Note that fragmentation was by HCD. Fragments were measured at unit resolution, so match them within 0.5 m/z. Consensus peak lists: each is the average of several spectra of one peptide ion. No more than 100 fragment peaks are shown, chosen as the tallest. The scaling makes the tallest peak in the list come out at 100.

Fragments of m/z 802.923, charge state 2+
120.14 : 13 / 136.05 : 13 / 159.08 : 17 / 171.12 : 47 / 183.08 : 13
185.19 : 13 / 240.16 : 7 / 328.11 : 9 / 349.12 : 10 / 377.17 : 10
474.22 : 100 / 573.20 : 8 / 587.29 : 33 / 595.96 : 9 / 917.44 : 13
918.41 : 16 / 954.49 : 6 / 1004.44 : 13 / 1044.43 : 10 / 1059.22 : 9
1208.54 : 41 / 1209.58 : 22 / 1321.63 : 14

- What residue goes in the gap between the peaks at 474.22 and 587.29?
  The gap comes to 113.07. The residue that fits is leucine or isoleucine (L/I), residue mass 113.08.

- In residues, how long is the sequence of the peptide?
  15 amino acid residues.

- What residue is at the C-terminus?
  Lysine (K).

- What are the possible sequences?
  VAIIM[Oxidation]GSQSDLPVMK - 0.99

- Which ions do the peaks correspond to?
  y4+ 474.22
b2+ 171.12
y11+ 1208.54
y5+ 587.29
y11+ 13C 1209.58
y12+ 1321.63
y9+ 1004.44
y8+ 917.44
y3+ 377.17
y10-NH3+ 1044.43
y11-H2O++ 595.96
a6+ 573.20

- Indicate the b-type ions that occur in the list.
  b2.